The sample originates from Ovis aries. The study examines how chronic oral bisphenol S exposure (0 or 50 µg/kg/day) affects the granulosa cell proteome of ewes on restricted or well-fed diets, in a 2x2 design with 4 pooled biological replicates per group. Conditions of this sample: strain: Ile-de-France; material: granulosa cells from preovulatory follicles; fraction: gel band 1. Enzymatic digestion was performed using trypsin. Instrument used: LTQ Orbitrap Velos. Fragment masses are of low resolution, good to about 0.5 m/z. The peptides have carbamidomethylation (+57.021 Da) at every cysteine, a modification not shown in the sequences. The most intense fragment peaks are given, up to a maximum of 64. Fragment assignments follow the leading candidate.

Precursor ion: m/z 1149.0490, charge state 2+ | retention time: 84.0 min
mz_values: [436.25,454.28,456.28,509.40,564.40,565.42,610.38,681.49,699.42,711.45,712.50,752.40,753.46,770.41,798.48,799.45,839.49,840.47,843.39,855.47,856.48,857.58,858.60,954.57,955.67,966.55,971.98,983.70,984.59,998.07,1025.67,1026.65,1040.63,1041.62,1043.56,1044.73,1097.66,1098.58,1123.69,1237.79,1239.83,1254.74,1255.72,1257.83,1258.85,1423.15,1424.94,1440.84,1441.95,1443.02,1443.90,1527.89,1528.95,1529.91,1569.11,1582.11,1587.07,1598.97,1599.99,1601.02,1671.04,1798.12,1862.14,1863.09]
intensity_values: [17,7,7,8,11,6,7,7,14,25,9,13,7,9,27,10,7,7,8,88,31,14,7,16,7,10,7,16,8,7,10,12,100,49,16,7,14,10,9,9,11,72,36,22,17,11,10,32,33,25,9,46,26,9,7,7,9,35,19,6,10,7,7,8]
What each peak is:
436.25 y(4)
564.40 y(5)
610.38 b(6)-H2O
681.49 b(7)-H2O
699.42 b(7)
711.45 y(6)
712.50 y(6) M+1
752.40 b(8)-H2O
770.41 b(8)
798.48 y(7)
799.45 y(7) M+1
839.49 b(9)-H2O
855.47 y(8)
856.48 y(8) M+1
857.58 b(9)
858.60 b(9) M+1
966.55 y(9)-NH3
983.70 y(9)
984.59 y(9) M+1
1025.67 b(10)-H2O
1026.65 b(10)-NH3
1040.63 y(10)
1041.62 y(10) M+1
1043.56 b(10)
1044.73 b(10) M+1
1123.69 y(11)-H2O
1237.79 y(12)-NH3
1239.83 b(12)-H2O
1254.74 y(12)
1255.72 y(12) M+1
1257.83 b(12)
1258.85 b(12) M+1
1440.84 y(13)
1441.95 y(13) M+1
1527.89 y(14)
1528.95 y(14) M+1
1598.97 y(15)
1599.99 y(15) M+1
1798.12 y(17)
1862.14 b(18)
1863.09 b(18) M+1
Sequence: AELADQAASWLTGQGSFQGGFR
Confidence in the match: 99%
PTMs: none | Theoretical neutral mass: 2296.0873 Da | Mass error: -1.7 ppm | Explained intensity: 81% | Bonds covered: 12 of 21 | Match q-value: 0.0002 | Order not shown by the fragments: A1-D5, Q6-A7, L11-T12, G19-R22